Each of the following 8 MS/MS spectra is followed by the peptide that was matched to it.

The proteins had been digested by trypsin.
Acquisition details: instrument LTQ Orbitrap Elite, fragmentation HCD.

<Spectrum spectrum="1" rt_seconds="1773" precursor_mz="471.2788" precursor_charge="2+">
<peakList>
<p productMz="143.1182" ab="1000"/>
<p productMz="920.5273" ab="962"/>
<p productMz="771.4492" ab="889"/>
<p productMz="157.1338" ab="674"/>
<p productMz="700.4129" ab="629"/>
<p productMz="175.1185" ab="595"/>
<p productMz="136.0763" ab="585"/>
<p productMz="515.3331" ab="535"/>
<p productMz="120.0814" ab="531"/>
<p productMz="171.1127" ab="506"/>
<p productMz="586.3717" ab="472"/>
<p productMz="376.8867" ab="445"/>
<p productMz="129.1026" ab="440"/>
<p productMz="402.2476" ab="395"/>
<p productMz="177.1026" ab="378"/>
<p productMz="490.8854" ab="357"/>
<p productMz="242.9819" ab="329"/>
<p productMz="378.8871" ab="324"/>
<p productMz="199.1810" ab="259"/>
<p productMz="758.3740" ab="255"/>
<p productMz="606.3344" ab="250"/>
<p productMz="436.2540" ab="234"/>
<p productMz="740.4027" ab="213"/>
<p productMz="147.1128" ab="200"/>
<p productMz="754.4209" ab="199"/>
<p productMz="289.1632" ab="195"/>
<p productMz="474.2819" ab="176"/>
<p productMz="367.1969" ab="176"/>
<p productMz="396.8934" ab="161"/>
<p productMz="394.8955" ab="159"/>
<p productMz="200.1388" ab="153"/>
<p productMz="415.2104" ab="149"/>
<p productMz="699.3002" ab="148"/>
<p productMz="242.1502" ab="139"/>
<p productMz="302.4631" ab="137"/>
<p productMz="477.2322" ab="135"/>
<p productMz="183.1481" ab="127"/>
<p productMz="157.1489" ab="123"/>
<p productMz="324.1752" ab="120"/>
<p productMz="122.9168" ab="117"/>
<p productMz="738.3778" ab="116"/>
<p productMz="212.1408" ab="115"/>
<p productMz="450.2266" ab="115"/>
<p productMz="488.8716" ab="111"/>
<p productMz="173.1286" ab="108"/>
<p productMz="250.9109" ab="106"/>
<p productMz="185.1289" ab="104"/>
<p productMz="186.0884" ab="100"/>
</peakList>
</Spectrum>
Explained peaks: 175.1185 [y1]; 289.1632 [y2]; 402.2476 [y3]; 515.3331 [y4]; 586.3717 [y5]; 700.4129 [y6]; 771.4492 [y7]; 171.1127 [b2]; 242.1502 [b3]; 754.4209 [y7-NH3]; 143.1182 [a2]
Potential peptides:
1. GIANALINR	very strong, 99%
Intensity explained: 38% | Bonds covered: 7 of 8 | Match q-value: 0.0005

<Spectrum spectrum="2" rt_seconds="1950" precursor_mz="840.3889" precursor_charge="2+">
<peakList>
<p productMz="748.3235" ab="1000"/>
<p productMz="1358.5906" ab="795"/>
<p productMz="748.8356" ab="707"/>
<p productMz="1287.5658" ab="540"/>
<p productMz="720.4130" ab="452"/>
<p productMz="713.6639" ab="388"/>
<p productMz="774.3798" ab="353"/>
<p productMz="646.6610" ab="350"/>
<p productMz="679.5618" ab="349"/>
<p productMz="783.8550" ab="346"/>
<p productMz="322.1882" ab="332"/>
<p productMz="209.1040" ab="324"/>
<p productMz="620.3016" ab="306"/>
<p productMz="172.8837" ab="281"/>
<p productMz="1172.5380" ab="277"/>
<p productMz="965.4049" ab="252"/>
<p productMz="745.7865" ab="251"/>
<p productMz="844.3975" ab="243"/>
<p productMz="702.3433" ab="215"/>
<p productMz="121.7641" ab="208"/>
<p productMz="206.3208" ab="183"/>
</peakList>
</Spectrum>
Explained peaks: 620.3016 [y6]; 1172.5380 [y10]; 1287.5658 [y11]; 1358.5906 [y12]; 748.3235 [y13++]; 783.8550 [y14++]; 322.1882 [b3]; 209.1040 [internal-AH]
Potential peptides:
1. IAHADFEEFATDSAR	strong, 90%
Intensity explained: 48% | Bonds covered: 6 of 14 | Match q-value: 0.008

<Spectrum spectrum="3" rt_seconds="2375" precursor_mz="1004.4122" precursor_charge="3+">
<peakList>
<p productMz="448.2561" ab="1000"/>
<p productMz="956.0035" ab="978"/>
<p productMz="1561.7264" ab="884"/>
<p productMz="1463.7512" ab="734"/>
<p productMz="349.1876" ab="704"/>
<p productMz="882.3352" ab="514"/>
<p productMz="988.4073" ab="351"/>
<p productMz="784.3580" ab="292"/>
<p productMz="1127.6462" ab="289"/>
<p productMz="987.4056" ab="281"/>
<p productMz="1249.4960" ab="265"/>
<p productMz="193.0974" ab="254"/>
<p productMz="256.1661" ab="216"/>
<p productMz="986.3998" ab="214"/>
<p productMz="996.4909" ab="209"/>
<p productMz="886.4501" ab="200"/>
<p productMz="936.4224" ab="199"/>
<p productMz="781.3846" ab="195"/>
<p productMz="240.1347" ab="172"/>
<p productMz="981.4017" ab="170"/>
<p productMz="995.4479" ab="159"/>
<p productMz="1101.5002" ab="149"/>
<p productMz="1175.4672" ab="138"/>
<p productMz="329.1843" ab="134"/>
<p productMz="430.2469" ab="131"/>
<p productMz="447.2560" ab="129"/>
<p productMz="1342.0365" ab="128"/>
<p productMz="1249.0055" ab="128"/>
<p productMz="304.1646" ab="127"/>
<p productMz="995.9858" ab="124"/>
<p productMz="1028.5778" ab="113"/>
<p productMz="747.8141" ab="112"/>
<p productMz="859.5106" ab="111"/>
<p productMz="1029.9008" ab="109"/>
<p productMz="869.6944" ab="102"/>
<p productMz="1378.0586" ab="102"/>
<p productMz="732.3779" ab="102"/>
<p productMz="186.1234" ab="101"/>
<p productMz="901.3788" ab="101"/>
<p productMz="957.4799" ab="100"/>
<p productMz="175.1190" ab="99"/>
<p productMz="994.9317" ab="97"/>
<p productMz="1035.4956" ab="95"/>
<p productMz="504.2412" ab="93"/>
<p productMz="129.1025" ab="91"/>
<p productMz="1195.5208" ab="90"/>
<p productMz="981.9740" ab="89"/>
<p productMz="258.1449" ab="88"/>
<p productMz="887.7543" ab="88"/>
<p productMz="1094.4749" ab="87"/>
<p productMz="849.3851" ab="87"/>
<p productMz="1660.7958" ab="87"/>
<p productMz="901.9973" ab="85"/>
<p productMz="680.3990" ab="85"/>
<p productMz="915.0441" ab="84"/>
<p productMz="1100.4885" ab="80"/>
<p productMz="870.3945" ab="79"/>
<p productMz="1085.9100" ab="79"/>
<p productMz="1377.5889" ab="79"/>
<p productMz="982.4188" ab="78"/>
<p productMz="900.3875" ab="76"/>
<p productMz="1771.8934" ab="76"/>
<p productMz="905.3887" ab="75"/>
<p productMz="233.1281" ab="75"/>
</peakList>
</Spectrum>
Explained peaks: 175.1190 [y1]; 849.3851 [y7]; 936.4224 [y8]; 1035.4956 [y9]; 1195.5208 [y10]; 1029.9008 [y17++]; 1175.4672 [y19++]; 1249.0055 [y20++]; 1342.0365 [y21++]; 258.1449 [b3]; 329.1843 [b4]; 240.1347 [b3-H2O]
Potential peptides:
1. ASVAWFYQGC[Carbamidomethyl]GHC[Carbamidomethyl]EYC[Carbamidomethyl]VSGNETLC[Carbamidomethyl]R	strong, 90%
Intensity explained: 12% | Bonds covered: 10 of 24 | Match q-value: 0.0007

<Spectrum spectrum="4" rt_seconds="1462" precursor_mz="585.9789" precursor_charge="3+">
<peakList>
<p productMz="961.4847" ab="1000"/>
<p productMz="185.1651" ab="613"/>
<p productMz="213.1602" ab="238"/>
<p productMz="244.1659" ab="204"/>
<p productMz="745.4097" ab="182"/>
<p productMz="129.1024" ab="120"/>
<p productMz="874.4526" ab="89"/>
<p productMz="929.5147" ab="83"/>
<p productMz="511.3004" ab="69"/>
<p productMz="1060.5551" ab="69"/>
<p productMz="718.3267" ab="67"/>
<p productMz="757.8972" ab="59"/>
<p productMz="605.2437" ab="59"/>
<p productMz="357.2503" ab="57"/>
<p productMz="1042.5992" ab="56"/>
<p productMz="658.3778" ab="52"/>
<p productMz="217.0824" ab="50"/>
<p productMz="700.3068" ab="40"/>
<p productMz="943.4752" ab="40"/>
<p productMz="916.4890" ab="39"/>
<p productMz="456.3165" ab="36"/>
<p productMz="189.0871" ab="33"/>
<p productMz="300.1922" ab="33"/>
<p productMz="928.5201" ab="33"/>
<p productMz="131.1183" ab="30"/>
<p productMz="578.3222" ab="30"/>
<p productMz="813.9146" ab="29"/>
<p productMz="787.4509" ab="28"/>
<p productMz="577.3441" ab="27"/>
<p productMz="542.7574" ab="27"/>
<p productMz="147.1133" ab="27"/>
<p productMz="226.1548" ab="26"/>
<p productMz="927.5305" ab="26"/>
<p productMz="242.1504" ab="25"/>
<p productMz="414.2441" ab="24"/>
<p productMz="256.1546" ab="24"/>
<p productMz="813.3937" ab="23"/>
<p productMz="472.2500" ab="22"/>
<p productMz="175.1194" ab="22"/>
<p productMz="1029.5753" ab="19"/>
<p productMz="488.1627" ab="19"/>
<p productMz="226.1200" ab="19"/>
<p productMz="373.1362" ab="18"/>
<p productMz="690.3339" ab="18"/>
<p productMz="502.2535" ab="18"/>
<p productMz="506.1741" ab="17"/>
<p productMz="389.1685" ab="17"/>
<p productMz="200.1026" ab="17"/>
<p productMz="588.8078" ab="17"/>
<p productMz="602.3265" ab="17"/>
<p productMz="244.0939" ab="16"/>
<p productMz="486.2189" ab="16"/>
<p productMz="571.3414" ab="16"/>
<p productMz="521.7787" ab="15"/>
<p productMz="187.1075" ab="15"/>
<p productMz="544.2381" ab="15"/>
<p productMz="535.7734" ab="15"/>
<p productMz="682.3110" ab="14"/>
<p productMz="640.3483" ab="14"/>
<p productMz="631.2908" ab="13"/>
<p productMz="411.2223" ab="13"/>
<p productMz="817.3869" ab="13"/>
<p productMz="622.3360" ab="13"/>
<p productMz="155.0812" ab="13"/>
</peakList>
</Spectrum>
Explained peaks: 175.1194 [y1]; 602.3265 [y5]; 787.4509 [y7]; 916.4890 [y8]; 1029.5753 [y9]; 757.8972 [y13++]; 242.1504 [b2]
Potential peptides:
1. LQNEELIEGKQDALR	strong, 90%
Intensity explained: 5% | Bonds covered: 6 of 14 | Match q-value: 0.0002

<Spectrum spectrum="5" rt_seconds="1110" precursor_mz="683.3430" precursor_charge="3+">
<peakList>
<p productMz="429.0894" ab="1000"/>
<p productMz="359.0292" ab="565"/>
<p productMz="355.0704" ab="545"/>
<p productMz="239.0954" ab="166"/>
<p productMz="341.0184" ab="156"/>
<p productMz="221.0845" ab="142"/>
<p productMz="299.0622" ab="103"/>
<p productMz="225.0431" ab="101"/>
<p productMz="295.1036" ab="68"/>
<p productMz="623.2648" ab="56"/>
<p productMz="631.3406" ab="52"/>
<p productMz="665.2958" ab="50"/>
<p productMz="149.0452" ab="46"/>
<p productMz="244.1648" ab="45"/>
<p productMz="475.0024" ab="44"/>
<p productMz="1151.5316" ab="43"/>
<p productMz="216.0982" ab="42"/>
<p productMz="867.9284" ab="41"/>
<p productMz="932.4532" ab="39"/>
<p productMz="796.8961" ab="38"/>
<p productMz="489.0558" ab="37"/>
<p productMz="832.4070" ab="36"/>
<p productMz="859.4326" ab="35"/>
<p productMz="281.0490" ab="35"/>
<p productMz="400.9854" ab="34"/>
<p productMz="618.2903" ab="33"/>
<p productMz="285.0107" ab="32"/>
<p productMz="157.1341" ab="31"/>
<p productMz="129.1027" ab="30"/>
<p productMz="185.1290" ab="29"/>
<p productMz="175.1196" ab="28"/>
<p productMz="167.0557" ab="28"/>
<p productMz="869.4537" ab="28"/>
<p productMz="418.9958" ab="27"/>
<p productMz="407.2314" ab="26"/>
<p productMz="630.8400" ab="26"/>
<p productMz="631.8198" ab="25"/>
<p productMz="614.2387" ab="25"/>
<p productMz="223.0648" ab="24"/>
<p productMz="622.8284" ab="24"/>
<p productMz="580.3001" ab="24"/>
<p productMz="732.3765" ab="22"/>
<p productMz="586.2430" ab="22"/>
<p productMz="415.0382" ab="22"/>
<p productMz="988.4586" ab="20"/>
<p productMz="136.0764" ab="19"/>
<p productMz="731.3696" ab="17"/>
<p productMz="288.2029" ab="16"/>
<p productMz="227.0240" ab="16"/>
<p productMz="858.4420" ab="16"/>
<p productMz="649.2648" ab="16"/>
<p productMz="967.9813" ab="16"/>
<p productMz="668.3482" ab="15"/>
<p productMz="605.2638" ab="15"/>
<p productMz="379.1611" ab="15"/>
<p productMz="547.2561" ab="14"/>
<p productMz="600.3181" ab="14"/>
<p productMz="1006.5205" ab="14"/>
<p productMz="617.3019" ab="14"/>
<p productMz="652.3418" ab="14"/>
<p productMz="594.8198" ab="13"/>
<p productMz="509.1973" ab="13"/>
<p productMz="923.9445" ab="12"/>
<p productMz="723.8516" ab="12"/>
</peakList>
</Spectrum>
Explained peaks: 175.1196 [y1]; 869.4537 [y9]; 1006.5205 [y10]; 668.3482 [y13++]; 732.3765 [y14++]; 796.8961 [y15++]; 832.4070 [y16++]; 867.9284 [y17++]; 932.4532 [y18++]; 967.9813 [y19++]; 185.1290 [b2]; 723.8516 [y14-NH3++]; 859.4326 [y17-NH3++]; 923.9445 [y18-NH3++]; 157.1341 [a2]
Potential peptides:
1. LAEAAEQTDLHGGTGIAHTR	strong, 90%
Intensity explained: 9% | Bonds covered: 10 of 19 | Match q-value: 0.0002

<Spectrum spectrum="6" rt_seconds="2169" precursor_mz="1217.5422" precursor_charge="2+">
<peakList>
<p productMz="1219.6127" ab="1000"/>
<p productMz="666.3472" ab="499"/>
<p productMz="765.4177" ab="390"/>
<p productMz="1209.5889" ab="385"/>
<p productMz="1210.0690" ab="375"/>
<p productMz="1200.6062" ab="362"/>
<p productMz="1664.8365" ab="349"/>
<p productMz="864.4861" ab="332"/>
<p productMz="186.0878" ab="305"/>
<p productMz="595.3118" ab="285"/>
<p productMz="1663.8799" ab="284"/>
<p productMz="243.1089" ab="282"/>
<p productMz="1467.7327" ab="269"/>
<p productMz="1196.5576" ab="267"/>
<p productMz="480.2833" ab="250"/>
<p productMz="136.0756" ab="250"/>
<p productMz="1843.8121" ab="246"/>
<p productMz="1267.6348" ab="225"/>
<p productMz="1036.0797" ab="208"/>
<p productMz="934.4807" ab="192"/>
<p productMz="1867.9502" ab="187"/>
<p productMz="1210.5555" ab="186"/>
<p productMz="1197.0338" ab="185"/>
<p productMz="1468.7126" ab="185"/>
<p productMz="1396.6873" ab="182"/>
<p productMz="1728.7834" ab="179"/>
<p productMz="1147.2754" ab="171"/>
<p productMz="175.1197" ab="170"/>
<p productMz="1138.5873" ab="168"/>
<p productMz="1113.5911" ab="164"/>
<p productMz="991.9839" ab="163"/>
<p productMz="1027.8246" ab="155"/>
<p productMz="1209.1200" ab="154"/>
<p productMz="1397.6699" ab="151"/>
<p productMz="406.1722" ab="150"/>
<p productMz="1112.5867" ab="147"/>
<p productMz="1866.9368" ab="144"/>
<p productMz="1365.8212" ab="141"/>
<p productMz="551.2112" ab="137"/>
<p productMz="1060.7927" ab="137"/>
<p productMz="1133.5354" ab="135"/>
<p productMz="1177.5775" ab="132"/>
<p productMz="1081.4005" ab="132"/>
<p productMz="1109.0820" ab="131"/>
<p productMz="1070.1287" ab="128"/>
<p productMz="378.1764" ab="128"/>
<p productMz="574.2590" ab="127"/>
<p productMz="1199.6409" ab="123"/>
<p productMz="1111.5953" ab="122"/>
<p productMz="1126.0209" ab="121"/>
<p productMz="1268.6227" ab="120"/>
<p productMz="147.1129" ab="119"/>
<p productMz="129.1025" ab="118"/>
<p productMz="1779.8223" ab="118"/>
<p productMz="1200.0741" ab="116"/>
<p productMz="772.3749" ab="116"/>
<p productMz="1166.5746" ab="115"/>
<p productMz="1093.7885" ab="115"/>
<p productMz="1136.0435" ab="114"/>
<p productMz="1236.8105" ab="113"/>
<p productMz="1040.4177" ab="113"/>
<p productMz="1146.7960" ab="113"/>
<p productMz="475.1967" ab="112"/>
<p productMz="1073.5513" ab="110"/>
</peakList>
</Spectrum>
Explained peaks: 147.1129 [y1]; 480.2833 [y4]; 595.3118 [y5]; 666.3472 [y6]; 765.4177 [y7]; 864.4861 [y8]; 186.0878 [b2]; 243.1089 [b3]; 406.1722 [b4]; 129.1025 [y1-H2O]; 475.1967 [b5-H2O]; 574.2590 [b6-H2O]; 378.1764 [a4]; 136.0756 [imm(Y)]
Potential peptides:
1. NAGYSVDGGM[Oxidation]AEEC[Carbamidomethyl]IVVADYAVK	strong, 90%
Intensity explained: 26% | Bonds covered: 9 of 22 | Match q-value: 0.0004

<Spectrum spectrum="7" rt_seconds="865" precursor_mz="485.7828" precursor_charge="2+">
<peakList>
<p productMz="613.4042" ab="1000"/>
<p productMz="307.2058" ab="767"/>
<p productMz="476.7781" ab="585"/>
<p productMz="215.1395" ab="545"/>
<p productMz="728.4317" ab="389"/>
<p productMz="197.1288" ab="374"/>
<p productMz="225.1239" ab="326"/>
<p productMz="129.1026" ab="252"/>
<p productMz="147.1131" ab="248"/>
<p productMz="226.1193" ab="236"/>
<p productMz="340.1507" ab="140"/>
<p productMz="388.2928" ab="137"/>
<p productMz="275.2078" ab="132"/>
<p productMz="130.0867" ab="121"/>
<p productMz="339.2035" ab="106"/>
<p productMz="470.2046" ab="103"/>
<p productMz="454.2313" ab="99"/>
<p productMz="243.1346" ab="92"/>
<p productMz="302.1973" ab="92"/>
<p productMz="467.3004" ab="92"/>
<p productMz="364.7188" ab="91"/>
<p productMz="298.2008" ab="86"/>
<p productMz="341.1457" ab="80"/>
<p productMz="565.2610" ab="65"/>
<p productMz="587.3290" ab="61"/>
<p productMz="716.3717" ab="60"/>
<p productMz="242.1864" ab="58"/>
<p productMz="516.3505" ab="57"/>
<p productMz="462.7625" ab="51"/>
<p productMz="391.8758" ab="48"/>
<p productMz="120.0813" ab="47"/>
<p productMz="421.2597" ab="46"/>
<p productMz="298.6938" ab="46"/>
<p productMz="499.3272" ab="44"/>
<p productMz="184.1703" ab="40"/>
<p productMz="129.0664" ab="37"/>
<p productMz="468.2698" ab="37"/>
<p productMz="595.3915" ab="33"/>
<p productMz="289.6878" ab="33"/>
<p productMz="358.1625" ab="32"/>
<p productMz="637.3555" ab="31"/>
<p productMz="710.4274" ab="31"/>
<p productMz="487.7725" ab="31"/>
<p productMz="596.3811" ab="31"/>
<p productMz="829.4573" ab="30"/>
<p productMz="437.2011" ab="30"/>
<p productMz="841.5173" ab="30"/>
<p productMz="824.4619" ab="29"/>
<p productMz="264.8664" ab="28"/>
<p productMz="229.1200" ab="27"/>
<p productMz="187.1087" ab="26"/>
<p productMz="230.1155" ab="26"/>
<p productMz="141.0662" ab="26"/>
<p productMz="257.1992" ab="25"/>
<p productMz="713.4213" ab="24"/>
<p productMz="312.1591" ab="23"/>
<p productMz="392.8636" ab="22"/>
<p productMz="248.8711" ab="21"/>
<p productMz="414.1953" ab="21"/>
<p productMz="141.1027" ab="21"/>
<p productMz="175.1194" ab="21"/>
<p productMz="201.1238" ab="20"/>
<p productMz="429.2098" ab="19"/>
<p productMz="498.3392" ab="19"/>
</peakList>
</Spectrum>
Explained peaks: 147.1131 [y1]; 275.2078 [y2]; 388.2928 [y3]; 516.3505 [y4]; 613.4042 [y5]; 307.2058 [y5++]; 728.4317 [y6]; 364.7188 [y6++]; 841.5173 [y7]; 421.2597 [y7++]; 243.1346 [b2]; 358.1625 [b3]; 824.4619 [b7]; 129.1026 [y1-H2O]; 130.0867 [y1-NH3]; 257.1992 [y2-H2O]; 498.3392 [y4-H2O]; 499.3272 [y4-NH3]; 596.3811 [y5-NH3]; 298.6938 [y5-NH3++]; 710.4274 [y6-H2O]; 225.1239 [b2-H2O]; 340.1507 [b3-H2O]; 437.2011 [b4-H2O]; 565.2610 [b5-H2O]; 215.1395 [a2]; 476.7781 [precursor-H2O++]; 201.1238 [internal-LD-CO]; 226.1193 [internal-PQ]; 229.1200 [internal-LD]; 242.1864 [internal-LK]; 339.2035 [internal-PQL]; 341.1457 [internal-DPQ]; 454.2313 [internal-LDPQ]; 467.3004 [internal-PQLK]
Potential peptides:
1. ELDPQLKK	very strong, 99%
Intensity explained: 80% | Bonds covered: 7 of 7 | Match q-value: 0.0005

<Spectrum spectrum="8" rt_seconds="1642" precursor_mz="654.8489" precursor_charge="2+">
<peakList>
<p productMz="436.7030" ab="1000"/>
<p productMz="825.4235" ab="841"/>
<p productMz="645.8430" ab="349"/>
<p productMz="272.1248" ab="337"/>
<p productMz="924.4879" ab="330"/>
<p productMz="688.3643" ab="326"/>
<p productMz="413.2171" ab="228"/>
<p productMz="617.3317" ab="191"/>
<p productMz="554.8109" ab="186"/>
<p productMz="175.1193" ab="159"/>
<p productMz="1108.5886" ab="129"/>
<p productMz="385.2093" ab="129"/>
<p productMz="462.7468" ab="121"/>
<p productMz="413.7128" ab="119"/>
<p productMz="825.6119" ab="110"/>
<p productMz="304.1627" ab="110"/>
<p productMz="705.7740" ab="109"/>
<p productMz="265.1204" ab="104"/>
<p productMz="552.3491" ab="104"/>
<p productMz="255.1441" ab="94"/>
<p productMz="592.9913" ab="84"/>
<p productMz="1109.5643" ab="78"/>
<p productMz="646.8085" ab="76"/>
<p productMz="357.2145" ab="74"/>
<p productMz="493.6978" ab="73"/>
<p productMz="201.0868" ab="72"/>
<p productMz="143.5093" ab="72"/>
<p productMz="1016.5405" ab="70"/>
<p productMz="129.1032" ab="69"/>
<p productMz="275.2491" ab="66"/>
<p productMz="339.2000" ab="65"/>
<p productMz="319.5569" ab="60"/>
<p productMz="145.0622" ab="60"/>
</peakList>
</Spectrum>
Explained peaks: 175.1193 [y1]; 304.1627 [y2]; 617.3317 [y5]; 688.3643 [y6]; 825.4235 [y7]; 413.2171 [y7++]; 924.4879 [y8]; 462.7468 [y8++]; 554.8109 [y10++]; 201.0868 [b2]; 272.1248 [b3]; 385.2093 [b4]; 357.2145 [a4]; 645.8430 [precursor-H2O++]
Potential peptides:
1. EAALVHAALEER	very strong, 99%
Intensity explained: 58% | Bonds covered: 8 of 11 | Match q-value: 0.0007